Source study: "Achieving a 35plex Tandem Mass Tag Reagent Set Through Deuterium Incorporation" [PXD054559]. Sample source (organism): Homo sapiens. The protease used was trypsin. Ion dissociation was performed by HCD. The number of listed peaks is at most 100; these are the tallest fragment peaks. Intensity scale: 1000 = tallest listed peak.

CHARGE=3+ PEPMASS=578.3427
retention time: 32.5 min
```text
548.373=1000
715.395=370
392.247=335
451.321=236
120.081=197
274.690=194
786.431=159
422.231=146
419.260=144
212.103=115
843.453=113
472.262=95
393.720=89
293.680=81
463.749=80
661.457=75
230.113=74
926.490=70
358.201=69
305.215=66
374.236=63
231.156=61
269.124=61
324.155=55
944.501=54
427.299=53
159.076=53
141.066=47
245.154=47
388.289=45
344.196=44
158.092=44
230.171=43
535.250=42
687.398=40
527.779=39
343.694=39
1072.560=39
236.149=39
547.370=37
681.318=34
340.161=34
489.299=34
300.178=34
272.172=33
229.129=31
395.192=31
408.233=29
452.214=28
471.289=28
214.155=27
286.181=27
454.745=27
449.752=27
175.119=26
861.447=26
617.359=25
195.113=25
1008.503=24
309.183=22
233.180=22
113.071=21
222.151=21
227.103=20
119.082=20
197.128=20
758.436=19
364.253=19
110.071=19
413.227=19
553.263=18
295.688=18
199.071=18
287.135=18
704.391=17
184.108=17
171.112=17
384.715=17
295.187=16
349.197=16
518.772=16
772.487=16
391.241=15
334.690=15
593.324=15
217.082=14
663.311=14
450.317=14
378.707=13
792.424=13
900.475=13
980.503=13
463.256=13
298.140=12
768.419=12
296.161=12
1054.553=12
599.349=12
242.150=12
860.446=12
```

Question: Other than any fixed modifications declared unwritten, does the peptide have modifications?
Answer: Yes, a TMTpro tag on the N-terminus and a TMTpro tag on K11.

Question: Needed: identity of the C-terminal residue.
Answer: It is lysine (K).

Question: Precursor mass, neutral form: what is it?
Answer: Neutral mass = 3 × (m/z − 1.00728) = 1732.006 Da.

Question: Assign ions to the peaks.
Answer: 141.066 GT-H2O internal, 159.076 GT internal, 195.113 PP internal, 212.103 TQ-H2O internal, 214.155 QL-CO internal, 227.103 PE internal, 230.113 TQ internal, 242.150 QL internal, 269.124 GTQ-H2O internal, 274.690 y2(2+), 287.135 GTQ internal, 298.140 PEA internal, 305.215 tag ion, 324.155 PPE internal, 364.253 a1, 392.247 b1, 395.192 PPEA internal, 451.321 y1, 452.214 PPEAG internal, 471.289 b2-H2O, 489.299 b2, 548.373 y2, 553.263 PPEAGT internal, 661.457 y3, 687.398 a4, 715.395 b4, 758.436 a5, 768.419 b5-H2O, 772.487 y4-NH3, 786.431 b5, 843.453 b6, 926.490 b7-H2O, 944.501 b7, 1054.553 b8-H2O, 1072.560 b8

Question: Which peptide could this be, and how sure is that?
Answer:
1) (tmtpro)-SPPEAGTQLPK(tmtpro) (near certain)

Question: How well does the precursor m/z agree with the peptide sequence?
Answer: Calculated m/z: 578.3412; error: +2.7 ppm.

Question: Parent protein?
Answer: Protein GPR107 (GPR107, Q5VW38), residues 134 to 144.